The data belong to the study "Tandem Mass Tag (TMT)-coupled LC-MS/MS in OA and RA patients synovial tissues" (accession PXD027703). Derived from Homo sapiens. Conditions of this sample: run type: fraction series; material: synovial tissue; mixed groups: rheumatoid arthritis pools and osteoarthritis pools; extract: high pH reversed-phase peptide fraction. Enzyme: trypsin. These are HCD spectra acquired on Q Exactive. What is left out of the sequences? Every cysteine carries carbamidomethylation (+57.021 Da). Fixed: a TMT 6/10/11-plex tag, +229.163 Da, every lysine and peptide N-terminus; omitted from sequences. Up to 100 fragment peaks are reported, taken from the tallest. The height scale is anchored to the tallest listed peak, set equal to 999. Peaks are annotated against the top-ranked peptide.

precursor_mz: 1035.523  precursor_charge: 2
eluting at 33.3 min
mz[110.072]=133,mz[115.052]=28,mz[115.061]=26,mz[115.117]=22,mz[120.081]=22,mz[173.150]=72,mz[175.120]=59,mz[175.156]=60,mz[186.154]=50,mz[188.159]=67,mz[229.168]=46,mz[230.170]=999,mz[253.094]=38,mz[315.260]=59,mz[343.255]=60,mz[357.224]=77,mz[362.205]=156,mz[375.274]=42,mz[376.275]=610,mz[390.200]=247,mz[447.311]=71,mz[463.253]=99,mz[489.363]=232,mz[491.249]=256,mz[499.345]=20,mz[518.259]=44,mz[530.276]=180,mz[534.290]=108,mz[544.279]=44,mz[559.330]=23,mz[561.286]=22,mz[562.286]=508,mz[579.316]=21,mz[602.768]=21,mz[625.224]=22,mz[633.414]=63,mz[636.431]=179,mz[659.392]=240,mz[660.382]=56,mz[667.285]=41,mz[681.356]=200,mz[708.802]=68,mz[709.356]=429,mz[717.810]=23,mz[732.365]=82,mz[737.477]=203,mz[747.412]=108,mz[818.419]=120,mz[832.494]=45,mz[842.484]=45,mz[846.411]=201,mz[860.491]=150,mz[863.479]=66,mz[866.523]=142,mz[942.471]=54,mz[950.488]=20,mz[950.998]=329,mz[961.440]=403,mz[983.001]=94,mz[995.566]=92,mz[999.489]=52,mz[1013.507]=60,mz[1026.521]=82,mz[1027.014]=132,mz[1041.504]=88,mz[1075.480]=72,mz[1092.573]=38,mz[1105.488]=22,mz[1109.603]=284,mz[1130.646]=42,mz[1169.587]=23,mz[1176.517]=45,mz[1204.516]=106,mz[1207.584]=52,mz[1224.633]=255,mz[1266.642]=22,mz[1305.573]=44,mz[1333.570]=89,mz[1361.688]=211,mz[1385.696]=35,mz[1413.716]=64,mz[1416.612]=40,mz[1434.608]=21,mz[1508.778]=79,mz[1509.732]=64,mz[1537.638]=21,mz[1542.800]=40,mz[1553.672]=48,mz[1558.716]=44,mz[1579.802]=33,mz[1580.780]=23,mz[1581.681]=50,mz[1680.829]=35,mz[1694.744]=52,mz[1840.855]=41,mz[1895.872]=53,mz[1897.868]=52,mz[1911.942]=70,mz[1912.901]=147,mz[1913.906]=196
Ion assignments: 110.07 is imm. H, 120.08 is imm. F, 230.17 is tag ion, 253.09 is int HD, 362.21 is a1, 376.28 is y1, 390.20 is b1, 463.25 is a2, 489.36 is y2, 491.25 is b2, 534.29 is a3, 544.28 is b3-H2O, 562.29 is b3, 602.77 is b8 2+, 636.43 is y3, 667.29 is b9 2+, 681.36 is y9 2+, 708.80 is b10-H2O 2+, 709.36 is b4, 717.81 is b10 2+, 737.48 is y4, 818.42 is a5, 846.41 is b5, 866.52 is y5, 961.44 is b6, 995.57 is y6, 1026.52 is prec-H2O 2+, 1027.01 is prec-NH3 2+, 1075.48 is b7, 1092.57 is y7-NH3, 1109.60 is y7, 1204.52 is b8, 1207.58 is y8-NH3, 1224.63 is y8, 1305.57 is a9, 1333.57 is b9, 1361.69 is y9, 1416.61 is b10-H2O, 1434.61 is b10, 1508.78 is y10, 1579.80 is y11, 1581.68 is b11, 1680.83 is y12, 1694.74 is b12
Proposed sequence: CTAFHDNEETFLK
Estimated probability: 99%
Not ruled out: -
Elemental formula: C86[13C]8H142N20[15N]2O28S
Theoretical neutral mass: 2069.0294 Da
Protein match: Albumin (ALB, P02768)
Position in protein: 148-160
Residues the ladder does not order: none